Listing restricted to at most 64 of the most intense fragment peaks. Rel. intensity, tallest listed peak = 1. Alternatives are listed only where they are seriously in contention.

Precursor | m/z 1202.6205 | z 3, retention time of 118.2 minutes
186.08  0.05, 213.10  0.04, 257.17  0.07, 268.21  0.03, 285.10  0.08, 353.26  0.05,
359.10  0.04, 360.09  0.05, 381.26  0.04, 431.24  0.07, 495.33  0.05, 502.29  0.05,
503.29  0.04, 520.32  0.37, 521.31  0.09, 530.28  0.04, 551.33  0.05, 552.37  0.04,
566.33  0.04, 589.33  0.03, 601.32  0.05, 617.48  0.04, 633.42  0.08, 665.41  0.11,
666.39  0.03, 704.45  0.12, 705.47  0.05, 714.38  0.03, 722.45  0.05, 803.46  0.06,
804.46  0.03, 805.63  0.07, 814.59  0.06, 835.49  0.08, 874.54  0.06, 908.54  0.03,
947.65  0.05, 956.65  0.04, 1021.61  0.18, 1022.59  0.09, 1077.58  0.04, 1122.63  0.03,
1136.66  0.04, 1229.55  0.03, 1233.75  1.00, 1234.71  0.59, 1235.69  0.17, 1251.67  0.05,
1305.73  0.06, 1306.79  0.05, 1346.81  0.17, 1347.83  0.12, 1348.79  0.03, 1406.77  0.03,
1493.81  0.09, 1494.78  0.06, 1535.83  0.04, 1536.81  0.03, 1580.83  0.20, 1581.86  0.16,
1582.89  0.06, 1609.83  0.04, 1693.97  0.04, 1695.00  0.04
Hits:
* GGAVPIGIGIGNADITEM[+15.9949]Q[+0.9840]TISFIPDFAVAIPTFR	0.70
* GGAVPIGIGIGN[+0.9840]ADITEM[+15.9949]QTISFIPDFAVAIPTFR	0.15
Precursor neutral mass: 3604.840 Da
Peak labels, assuming the first:
186.08  0.05 "b3", 213.10  0.04 "none", 257.17  0.07 "a4", 268.21  0.03 "none", 285.10  0.08 "b4", 353.26  0.05 "none",
359.10  0.04 "none", 360.09  0.05 "none", 381.26  0.04 "none", 431.24  0.07 "none", 495.33  0.05 "b6", 502.29  0.05 "y4-H2O",
503.29  0.04 "none", 520.32  0.37 "y4", 521.31  0.09 "y4 13C", 530.28  0.04 "none", 551.33  0.05 "none", 552.37  0.04 "b7",
566.33  0.04 "none", 589.33  0.03 "none", 601.32  0.05 "none", 617.48  0.04 "y11++", 633.42  0.08 "y5", 665.41  0.11 "b8",
666.39  0.03 "b8 13C", 704.45  0.12 "y6", 705.47  0.05 "y6 13C", 714.38  0.03 "none", 722.45  0.05 "b9", 803.46  0.06 "y7",
804.46  0.03 "y7 13C", 805.63  0.07 "none", 814.59  0.06 "none", 835.49  0.08 "b10", 874.54  0.06 "none", 908.54  0.03 "none",
947.65  0.05 "none", 956.65  0.04 "none", 1021.61  0.18 "y9", 1022.59  0.09 "y9 13C", 1077.58  0.04 "b13", 1122.63  0.03 "none",
1136.66  0.04 "y10", 1229.55  0.03 "none", 1233.75  1.00 "y11", 1234.71  0.59 "y11 13C", 1235.69  0.17 "none", 1251.67  0.05 "none",
1305.73  0.06 "b15", 1306.79  0.05 "b15 13C", 1346.81  0.17 "y12", 1347.83  0.12 "y12 13C", 1348.79  0.03 "none", 1406.77  0.03 "b16",
1493.81  0.09 "y13", 1494.78  0.06 "y13 13C", 1535.83  0.04 "b17", 1536.81  0.03 "b17 13C", 1580.83  0.20 "y14", 1581.86  0.16 "y14 13C",
1582.89  0.06 "none", 1609.83  0.04 "none", 1693.97  0.04 "y15", 1695.00  0.04 "y15 13C"

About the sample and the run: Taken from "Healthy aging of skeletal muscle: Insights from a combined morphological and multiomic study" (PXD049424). Species of origin: Homo sapiens. Sample details: material: skeletal muscle biopsy; clinical group: healthy (no neuromuscular disorder); extract: whole tissue protein lysate, tryptic digest. Digest: trypsin. Spectra from Orbitrap Fusion Lumos, fragmentation method HCD. Expect fragment mass errors of up to 0.5 m/z.